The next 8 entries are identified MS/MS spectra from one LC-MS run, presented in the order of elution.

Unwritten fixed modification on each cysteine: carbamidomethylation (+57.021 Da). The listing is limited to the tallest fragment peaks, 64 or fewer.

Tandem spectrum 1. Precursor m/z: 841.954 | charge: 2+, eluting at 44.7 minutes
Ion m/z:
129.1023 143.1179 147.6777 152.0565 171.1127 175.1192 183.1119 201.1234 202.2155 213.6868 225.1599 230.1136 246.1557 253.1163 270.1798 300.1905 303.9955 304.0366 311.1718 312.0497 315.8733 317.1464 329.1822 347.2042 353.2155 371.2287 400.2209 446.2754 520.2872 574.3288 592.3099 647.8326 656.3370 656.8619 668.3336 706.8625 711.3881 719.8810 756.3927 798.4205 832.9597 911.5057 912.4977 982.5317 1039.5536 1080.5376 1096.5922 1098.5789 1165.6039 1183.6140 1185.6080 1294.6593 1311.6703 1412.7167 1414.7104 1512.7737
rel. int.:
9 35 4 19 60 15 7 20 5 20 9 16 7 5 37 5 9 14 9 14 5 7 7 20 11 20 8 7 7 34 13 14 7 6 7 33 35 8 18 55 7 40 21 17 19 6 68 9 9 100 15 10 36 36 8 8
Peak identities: y1 +R 175.1192, y2 +A 246.1557, y3 +T 347.2042, y4 +V 446.2754, y6 +GA 574.3288, y7 +H 711.3881, y8 +S 798.4205, y9 +L 911.5057, y10 +A 982.5317, y11 +G 1039.5536, y11 2+ 520.2872, y12 +G 1096.5922, y13 +S 1183.6140, y13 2+ 592.3099, y14 +Q 1311.6703, y14 2+ 656.3370, y15 +T 1412.7167, y15 2+ 706.8625, y16 2+ +V 756.3927, b2 +AV 171.1127, b3 +V 270.1798, b4 +T 371.2287, b13 1165.6039, y14-NH3 1294.6593, y14-NH3 2+ 647.8326, b4-H2O 353.2155, a2 143.1179, internal VT-H2O 183.1119, internal VT 201.1234, internal TQ 230.1136, internal VVT 300.1905, internal VTQ-H2O 311.1718, internal TQS 317.1464, internal VTQ 329.1822
Peptide matches:
1. AVVTQSGGALSHGAVTAR at M+1	99%
Matched intensity: 79%
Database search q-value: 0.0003

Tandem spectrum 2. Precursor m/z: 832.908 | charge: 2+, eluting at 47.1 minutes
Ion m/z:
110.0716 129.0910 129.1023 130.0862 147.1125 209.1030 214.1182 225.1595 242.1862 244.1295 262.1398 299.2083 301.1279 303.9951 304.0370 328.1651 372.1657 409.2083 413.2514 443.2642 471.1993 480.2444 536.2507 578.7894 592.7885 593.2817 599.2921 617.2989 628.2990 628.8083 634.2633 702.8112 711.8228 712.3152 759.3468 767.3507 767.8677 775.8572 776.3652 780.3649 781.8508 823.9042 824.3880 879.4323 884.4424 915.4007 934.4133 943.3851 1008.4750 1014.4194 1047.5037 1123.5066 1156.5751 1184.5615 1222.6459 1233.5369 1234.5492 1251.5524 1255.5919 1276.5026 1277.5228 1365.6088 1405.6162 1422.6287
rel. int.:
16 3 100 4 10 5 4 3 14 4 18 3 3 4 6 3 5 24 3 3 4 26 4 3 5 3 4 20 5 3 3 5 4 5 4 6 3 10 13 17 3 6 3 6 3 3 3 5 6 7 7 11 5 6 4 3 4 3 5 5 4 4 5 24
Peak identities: y1 +K 147.1125, y2 +D 262.1398, y3 +F 409.2083, y4 +A 480.2444, y5 +H 617.2989, y6 +Y 780.3649, y7 +V 879.4323, y8 +E 1008.4750, y9 +D 1123.5066, y10 +Q 1251.5524, y11 +N 1365.6088, y12 +G 1422.6287, y12 2+ 711.8228, y13 2+ +K 775.8572, b2 +LK 242.1862, b3 +G 299.2083, b4 +N 413.2514, b8 884.4424, b9 +Y 1047.5037, b10 +H 1184.5615, b10 2+ 592.7885, b11 +A 1255.5919, b11 2+ 628.2990, b13 2+ +FD 759.3468, y1-H2O 129.1023, y1-NH3 130.0862, y2-H2O 244.1295, y5-H2O 599.2921, y10-H2O 1233.5369, y10-NH3 1234.5492, y12-NH3 1405.6162, y12-H2O 2+ 702.8112, y13-NH3 2+ 767.3507, b2-NH3 225.1595, a10 1156.5751, precursor-NH3 2+ 823.9042, internal HA 209.1030, internal YH 301.1279, internal YHA 372.1657, internal HAFD 471.1993, imm H 110.0716, y13 2+ isotope 776.3652
Peptide matches:
1. LKGNQDEVYHAFDK at M+1	99%
Matched intensity: 83%
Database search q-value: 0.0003

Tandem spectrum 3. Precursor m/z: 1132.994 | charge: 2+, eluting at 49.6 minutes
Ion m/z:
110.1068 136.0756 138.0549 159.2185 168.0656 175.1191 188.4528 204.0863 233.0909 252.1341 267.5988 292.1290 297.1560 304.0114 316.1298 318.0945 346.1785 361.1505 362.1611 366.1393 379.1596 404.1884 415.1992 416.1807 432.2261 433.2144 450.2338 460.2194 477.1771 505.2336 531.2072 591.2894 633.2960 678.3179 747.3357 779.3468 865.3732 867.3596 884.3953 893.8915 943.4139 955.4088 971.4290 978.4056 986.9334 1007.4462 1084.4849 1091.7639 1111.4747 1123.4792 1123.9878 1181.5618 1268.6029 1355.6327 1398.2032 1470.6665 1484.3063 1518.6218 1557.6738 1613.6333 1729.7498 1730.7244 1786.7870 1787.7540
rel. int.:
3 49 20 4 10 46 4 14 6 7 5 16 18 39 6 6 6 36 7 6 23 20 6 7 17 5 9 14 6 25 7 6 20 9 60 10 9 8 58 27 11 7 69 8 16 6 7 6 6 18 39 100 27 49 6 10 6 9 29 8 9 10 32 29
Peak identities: y1 +R 175.1191, y3 +ND 404.1884, y4 +T 505.2336, y5 +Q 633.2960, y6 +N 747.3357, y7 +H 884.3953, y8 +S 971.4290, y10 +PL 1181.5618, y11 +S 1268.6029, y12 +S 1355.6327, y12 2+ 678.3179, y13 +D 1470.6665, y14 +S 1557.6738, y14 2+ 779.3468, y16 +GD 1729.7498, y16 2+ 865.3732, y17 +G 1786.7870, y17 2+ 893.8915, y18 2+ +V 943.4139, y19 2+ +S 986.9334, b3 +AGY 292.1290, b4 +S 379.1596, y7-NH3 867.3596, y19-NH3 2+ 978.4056, b4-H2O 361.1505, b5-H2O 460.2194, precursor-H2O 2+ 1123.4792, precursor-NH3 2+ 1123.9878, internal DSD 318.0945, imm Y 136.0756
Peptide matches:
1. AGYSVGGDSDSSPLSHNQTNDR at M+1	99%
Matched intensity: 73%
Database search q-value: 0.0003

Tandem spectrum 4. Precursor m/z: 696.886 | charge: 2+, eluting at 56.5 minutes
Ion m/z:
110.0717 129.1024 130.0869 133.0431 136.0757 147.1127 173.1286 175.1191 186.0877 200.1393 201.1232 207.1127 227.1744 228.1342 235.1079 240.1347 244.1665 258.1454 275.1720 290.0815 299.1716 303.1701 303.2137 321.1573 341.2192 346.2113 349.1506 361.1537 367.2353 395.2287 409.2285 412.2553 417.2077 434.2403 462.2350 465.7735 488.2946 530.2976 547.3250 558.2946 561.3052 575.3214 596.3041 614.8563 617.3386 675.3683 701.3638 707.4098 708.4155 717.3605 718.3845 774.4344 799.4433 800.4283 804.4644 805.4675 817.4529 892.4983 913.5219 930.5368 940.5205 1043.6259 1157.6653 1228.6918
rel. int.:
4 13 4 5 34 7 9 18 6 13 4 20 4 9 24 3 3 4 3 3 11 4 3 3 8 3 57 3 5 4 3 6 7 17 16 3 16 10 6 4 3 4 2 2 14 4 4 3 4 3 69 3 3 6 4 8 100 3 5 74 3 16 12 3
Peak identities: y1 +R 175.1191, y2 +K 303.2137, y4 +AN 488.2946, y5 +E 617.3386, y6 +T 718.3845, y7 +V 817.4529, y7 2+ 409.2285, y8 +L 930.5368, y8 2+ 465.7735, y9 +L 1043.6259, y10 +N 1157.6653, y11 +A 1228.6918, y11 2+ 614.8563, b2 +YA 235.1079, b3 +N 349.1506, b4 +L 462.2350, b5 +L 575.3214, y6-NH3 701.3638, y7-H2O 799.4433, y7-NH3 800.4283, b5-NH3 558.2946, a2 207.1127, a3 321.1573, a4 434.2403, a5 547.3250, internal VT-CO 173.1286, internal AN 186.0877, internal NL-CO 200.1393, internal VT 201.1232, internal LL 227.1744, internal NL 228.1342, internal ANL 299.1716, internal NLL 341.2192, internal ANLL 412.2553, imm Y 136.0757
Peptide matches:
1. YANLLVTEANKR at M+1	99%
Matched intensity: 82%
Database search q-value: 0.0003

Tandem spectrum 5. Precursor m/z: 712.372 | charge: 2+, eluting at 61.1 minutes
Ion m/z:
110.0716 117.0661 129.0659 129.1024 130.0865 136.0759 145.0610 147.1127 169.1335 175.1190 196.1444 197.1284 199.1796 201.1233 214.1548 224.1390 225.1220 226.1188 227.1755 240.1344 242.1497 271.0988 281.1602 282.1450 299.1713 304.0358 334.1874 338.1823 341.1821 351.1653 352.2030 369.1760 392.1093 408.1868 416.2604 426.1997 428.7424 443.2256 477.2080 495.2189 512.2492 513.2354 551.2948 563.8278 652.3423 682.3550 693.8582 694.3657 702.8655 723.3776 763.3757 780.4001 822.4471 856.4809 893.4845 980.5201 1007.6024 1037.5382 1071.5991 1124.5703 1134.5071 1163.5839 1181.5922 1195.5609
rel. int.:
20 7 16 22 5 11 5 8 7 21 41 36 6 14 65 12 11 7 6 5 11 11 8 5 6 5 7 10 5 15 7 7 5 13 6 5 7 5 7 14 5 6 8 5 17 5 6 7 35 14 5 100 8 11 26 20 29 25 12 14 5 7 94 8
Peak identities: y1 +R 175.1190, y2 +Y 338.1823, y4 +NV 551.2948, y5 +T 652.3423, y6 +A 723.3776, y7 +G 780.4001, y8 +I 893.4845, y9 +S 980.5201, y10 +G 1037.5382, y11 +S 1124.5703, y12 +G 1181.5922, b2 +QI 242.1497, b3 +G 299.1713, b5 +SG 443.2256, y7-NH3 763.3757, y12-H2O 1163.5839, b2-H2O 224.1390, b2-NH3 225.1220, b3-H2O 281.1602, b3-NH3 282.1450, b4-NH3 369.1760, b5-NH3 426.1997, b6-H2O 512.2492, b6-NH3 513.2354, b8-H2O 682.3550, a2 214.1548, precursor-H2O 2+ 702.8655, internal GS-CO 117.0661, internal GA 129.0659, internal GS 145.0610, internal SI 201.1233, imm Y 136.0759
Peptide matches:
1. QIGSGSIGATNVYR at M+1	99%
Matched intensity: 63%
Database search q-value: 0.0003

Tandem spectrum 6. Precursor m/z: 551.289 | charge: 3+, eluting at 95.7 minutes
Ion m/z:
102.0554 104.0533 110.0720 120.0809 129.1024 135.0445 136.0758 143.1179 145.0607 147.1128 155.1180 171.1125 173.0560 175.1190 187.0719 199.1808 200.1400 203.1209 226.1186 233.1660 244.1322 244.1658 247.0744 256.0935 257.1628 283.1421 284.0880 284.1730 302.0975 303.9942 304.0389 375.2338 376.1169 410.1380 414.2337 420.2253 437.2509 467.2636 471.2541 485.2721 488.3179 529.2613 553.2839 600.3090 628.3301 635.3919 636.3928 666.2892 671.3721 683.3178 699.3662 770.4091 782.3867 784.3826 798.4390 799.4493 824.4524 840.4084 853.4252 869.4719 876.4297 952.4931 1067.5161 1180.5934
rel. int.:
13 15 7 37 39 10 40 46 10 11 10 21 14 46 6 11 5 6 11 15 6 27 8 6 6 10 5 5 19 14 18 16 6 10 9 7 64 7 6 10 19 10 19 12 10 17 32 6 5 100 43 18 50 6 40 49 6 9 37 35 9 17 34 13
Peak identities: y1 +R 175.1190, y3 +YV 437.2509, y5 +MD 683.3178, y6 +V 782.3867, y7 +A 853.4252, y8 +V 952.4931, y9 +D 1067.5161, y10 +L 1180.5934, b2 +VA 171.1125, b5 +GDK 471.2541, b7 +LD 699.3662, b8 +V 798.4390, b9 +A 869.4719, y2-NH3 257.1628, y3-NH3 420.2253, y5-NH3 666.2892, a2 143.1179, a3 200.1400, a7 671.3721, internal GD-CO 145.0607, internal GD 173.0560, internal MD 247.0744, internal MDY 410.1380, internal GDKL 414.2337, imm M 104.0533, imm Y 136.0758, b8 isotope 799.4493
Peptide matches:
1. VAGDKLDVAVMDYVR at M+1	99%
Matched intensity: 60%
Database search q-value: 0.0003

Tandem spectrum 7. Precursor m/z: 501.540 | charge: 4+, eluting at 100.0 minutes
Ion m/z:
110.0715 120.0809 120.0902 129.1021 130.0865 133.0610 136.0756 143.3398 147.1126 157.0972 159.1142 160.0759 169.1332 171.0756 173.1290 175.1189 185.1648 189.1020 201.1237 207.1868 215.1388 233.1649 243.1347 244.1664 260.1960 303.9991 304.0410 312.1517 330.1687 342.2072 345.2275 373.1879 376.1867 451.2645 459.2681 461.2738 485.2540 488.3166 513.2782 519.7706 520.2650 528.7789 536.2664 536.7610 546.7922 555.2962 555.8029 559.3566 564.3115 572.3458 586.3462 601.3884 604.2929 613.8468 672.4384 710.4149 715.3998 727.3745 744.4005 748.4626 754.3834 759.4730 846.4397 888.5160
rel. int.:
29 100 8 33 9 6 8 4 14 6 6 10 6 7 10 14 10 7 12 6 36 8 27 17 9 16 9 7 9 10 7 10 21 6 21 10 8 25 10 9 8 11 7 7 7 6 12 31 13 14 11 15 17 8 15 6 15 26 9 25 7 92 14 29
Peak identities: y1 +K 147.1126, y2 +I 260.1960, y4 +DL 488.3166, y5 +L 601.3884, y6 +F 748.4626, b4 513.2782, b6 +VD 727.3745, b8 2+ +KN 485.2540, b9 2+ +S 528.7789, y1-H2O 129.1021, y1-NH3 130.0865, b9-H2O 2+ 519.7706, b9-NH3 2+ 520.2650, internal FLD 376.1867, imm F 120.0809
Peptide matches:
1. IRENVDKNSVVFLDLIK at M+1	99%
Matched intensity: 33%
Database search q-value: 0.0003

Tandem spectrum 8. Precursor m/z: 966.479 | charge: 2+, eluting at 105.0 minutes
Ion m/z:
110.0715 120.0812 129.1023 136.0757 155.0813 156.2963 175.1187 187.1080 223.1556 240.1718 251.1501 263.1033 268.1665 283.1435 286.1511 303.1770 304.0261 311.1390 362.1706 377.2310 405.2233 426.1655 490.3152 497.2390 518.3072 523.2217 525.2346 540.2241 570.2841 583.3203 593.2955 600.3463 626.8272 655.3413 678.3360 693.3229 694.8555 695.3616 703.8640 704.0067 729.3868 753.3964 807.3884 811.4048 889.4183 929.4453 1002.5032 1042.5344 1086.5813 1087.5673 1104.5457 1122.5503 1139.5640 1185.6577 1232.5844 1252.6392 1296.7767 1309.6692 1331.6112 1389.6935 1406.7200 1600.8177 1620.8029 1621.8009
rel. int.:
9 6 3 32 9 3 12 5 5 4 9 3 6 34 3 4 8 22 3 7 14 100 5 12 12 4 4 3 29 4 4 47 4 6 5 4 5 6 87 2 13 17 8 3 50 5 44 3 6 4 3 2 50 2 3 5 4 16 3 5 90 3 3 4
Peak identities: y1 +R 175.1187, y2 +Q 303.1770, y5 +PSI 600.3463, y6 +E 729.3868, y7 +C 889.4183, y8 +L 1002.5032, y9 +H 1139.5640, y9 2+ 570.2841, y10 +I 1252.6392, y10 2+ 626.8272, y11 +G 1309.6692, y11 2+ 655.3413, y12 +P 1406.7200, y12 2+ 703.8640, y13 2+ +V 753.3964, y14 +D 1620.8029, b2 +YF 311.1390, b3 +D 426.1655, b4 +V 525.2346, b8 929.4453, b9 +L 1042.5344, b11 +CE 1331.6112, y2-NH3 286.1511, y5-NH3 583.3203, y12-NH3 1389.6935, y12-H2O 2+ 694.8555, a2 283.1435, a4 497.2390, internal PG 155.0813, internal IH-CO 223.1556, internal IH 251.1501, internal FD 263.1033, internal PGI 268.1665, internal FDV 362.1706, internal PGIH 405.2233, internal PGIHL 518.3072, internal HLCE 540.2241, internal PGIHLC 678.3360, imm H 110.0715, imm F 120.0812, imm Y 136.0757, y12-H2O 2+ isotope 695.3616, y14 isotope 1621.8009
Peptide matches:
1. YFDVPGIHLCEPSIQR at M+1	99%
Matched intensity: 90%
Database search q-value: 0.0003

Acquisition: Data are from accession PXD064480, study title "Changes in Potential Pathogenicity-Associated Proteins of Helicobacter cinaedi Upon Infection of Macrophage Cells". The material is from Helicobacter cinaedi CCUG 18818 = ATCC BAA-847. Experimental condition: strain: ATCC BAA-847. The protease here was trypsin. Tandem mass spectra were obtained on Q Exactive HF.